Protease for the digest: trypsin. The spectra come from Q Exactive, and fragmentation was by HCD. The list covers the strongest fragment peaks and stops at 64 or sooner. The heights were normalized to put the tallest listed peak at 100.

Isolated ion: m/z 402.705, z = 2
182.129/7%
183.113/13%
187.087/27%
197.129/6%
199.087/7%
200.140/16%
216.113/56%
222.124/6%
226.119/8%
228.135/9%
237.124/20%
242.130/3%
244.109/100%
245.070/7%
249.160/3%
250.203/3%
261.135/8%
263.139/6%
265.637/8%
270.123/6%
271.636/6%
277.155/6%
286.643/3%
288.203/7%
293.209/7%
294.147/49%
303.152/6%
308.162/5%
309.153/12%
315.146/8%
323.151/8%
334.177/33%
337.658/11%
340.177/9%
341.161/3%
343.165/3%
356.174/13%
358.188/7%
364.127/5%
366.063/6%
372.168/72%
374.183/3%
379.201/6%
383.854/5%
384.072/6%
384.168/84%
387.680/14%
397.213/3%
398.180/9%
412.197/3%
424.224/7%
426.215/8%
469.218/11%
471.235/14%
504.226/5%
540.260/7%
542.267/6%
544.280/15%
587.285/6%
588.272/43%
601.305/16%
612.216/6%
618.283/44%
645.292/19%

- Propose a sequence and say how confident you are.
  {"GWQVPAF": 0.85}

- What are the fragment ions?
  a2 (216.113), y2 (237.124), b2 (244.109), y3 (334.177), b3 (372.168), b4 (471.235), y5-NH3 (544.280)

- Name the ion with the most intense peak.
  The peak at m/z 244.109 is b2: the first 2 residues (GW), charge 1+.

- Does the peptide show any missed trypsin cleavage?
  The peptide contains none.